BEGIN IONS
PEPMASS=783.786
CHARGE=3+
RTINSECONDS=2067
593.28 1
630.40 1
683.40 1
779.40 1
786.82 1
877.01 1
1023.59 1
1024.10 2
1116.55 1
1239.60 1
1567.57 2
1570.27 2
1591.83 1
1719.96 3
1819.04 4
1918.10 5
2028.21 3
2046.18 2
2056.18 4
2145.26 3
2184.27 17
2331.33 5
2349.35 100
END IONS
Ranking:
- GFVKVVKNKAYFKRYQVKF (fairly confident)
Formula: C115H177N29O24 | Monoisotopic mass: 2348.3521 Da | Bond coverage: 7 of 18 | From protein: Large ribosomal subunit protein uL18 (RPL5, P46777) | Species: Homo sapiens | Measured neutral mass: 2348.336 Da | Residues whose order the peaks leave open: G1-F2, K7-V17
Assigned peaks: 1719.96: y13, 1819.04: y14, 1918.10: y15, 2046.18: y16, 1023.59: y16^2+, 2145.26: y17, 630.40: b6, 2056.18: b17, 2184.27: b18, 2349.35: precursor, 1024.10: y16^2+ isotope

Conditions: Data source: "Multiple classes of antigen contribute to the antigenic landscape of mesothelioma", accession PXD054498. This one is from Homo sapiens. Protease treatment was omitted before the peptides were measured. The spectra were recorded on Bruker Daltonics timsTOF series.